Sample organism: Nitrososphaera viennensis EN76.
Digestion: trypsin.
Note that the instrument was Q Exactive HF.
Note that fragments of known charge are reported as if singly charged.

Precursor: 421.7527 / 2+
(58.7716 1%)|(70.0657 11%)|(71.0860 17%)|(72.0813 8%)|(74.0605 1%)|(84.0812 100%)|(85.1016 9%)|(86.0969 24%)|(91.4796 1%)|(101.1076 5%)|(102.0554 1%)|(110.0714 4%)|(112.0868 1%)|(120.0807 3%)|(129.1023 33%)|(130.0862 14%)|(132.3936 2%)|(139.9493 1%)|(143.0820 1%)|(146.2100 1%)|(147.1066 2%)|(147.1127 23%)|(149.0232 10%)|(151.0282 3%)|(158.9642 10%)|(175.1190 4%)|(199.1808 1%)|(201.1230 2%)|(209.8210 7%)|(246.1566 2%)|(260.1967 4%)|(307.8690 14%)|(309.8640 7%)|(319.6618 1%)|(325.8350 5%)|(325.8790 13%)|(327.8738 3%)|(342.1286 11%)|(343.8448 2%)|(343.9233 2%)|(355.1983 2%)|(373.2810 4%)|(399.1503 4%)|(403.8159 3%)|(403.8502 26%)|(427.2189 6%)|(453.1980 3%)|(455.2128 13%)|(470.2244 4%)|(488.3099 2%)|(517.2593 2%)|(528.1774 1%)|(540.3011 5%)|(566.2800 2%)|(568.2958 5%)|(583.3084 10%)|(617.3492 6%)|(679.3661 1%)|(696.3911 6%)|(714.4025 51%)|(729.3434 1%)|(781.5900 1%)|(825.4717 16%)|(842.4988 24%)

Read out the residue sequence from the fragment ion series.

The precursor appears at m/z 421.7527 with charge 2+; its neutral mass is 841.491 Da.

Here is the y series, read from the C-terminus and starting from water plus a proton (19.018):
y1 147.1127: +128.0949 = K
y2 260.1967: +113.0840 = L/I
y3 373.2810: +113.0843 = L/I
y4 488.3099: +115.0289 = D
y5 617.3492: +129.0393 = E
y6 714.4025: +97.0533 = P
Delta (MH+ - last y): 128.10 = K

From the N-terminus, the b series, with one proton (1.007) as its origin:
b 355.1983: +354.1910 = an open gap
b 470.2244: +115.0261 = D
b 583.3084: +113.0840 = L/I
b 696.3911: +113.0827 = L/I
Subtracting water and the last b ion from MH+: 128.10 = K

The peptide that matches is KPEDILK, with a calculated mass of 841.491 Da. Note that the steps do not separate L from I.

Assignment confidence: 0.99
Peaks accounted for: 70.07 -> Imm-P | 84.08 -> Imm-K-NH3 | 86.10 -> Imm-L/I | 101.11 -> a1 | 102.06 -> Imm-E | 129.10 -> y1-H2O | 130.09 -> y1-NH3 | 147.11 -> y1 | 260.20 -> y2 | 342.13 -> internal PED | 355.20 -> b3 | 373.28 -> y3 | 453.20 -> b4-NH3 | 455.21 -> internal PEDI | 470.22 -> b4 | 488.31 -> y4 | 566.28 -> b5-NH3 | 568.30 -> internal PEDIL | 583.31 -> b5 | 617.35 -> y5 | 679.37 -> b6-NH3 | 696.39 -> b6 | 714.40 -> y6 | 842.50 -> precursor